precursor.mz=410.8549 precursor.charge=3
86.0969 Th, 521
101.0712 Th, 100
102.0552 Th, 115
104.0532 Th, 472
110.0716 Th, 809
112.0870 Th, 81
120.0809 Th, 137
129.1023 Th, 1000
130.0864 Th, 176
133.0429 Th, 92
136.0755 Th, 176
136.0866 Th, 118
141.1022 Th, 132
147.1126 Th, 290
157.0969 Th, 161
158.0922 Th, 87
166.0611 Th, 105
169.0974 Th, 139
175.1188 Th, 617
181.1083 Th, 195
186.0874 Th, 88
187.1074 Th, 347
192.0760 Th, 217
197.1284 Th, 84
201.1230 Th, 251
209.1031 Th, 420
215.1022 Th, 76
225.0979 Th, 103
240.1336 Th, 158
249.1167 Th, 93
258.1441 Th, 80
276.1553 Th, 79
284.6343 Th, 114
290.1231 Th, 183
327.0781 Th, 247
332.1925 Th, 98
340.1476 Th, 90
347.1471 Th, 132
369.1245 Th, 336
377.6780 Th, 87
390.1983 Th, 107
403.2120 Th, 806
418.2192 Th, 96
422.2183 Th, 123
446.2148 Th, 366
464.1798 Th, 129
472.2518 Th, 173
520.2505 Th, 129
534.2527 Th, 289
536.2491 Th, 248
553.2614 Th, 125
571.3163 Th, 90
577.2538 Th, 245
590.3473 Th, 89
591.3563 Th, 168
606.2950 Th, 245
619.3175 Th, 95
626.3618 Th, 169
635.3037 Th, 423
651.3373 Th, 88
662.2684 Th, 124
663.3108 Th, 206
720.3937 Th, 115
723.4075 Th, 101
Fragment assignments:
175.1188: y1+
403.2120: y3+
534.2527: y4+
635.3037: y5+
209.1031: b2+
158.0922: y1-NH3+
377.6780: y6-H2O++
340.1476: b6-H2O++
181.1083: a2+
104.0532: imm(M)
110.0716: imm(H)
112.0870: imm(R-NH3)
136.0755: imm(Y)
Suggested sequence: AHYSHTMPMR - 0.99
Modifications: none
Mass error: -0.4 ppm
Share of listed intensity explained: 34%
Bonds covered: 5 of 9
Source protein: Neuron navigator 1 (Nav1, Q8CH77)
Protein positions: 355-364
Protein's organism: Mus musculus
Residues whose order the peaks leave open: A1-H2, Y3-H5, P8-M9

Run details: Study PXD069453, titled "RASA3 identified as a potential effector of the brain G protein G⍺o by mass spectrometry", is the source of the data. Sample source (organism): Mus musculus. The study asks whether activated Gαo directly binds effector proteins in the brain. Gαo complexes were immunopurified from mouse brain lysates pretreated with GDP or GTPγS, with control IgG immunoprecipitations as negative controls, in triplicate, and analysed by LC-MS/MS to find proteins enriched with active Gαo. Sample details: material: whole brain lysate immunoprecipitate; treatment: control IgG IP; extract: gel plug in-gel tryptic digest. Enzyme used for proteolysis: trypsin. For these measurements the instrument was Q Exactive Plus.